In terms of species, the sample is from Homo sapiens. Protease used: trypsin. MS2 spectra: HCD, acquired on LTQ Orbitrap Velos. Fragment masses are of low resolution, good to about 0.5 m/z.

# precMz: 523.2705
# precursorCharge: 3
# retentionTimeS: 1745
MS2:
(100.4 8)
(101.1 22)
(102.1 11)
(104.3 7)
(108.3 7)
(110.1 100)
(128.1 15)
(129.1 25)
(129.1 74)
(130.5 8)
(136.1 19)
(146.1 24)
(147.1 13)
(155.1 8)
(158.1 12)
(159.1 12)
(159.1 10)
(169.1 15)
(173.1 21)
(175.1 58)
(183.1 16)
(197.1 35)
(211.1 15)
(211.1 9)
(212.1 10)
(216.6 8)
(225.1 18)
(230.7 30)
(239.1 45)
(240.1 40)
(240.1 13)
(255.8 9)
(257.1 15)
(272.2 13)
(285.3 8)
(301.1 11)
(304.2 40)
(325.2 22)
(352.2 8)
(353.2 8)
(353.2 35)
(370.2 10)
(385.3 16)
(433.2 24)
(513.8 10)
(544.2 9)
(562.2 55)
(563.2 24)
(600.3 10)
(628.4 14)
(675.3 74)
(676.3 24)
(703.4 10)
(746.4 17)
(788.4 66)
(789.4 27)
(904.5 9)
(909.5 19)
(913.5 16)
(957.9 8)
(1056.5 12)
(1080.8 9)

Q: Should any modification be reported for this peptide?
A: No reportable modification.

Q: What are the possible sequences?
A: QQQEQQQKPVQAK
Estimated confidence: 0.90

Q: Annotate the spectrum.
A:
a1: 101.1
y1-H2O or b2 2+: 129.1
b2-H2O: 239.1
b2: 257.1
b3: 385.3
b8 2+: 513.8
b9 2+: 562.2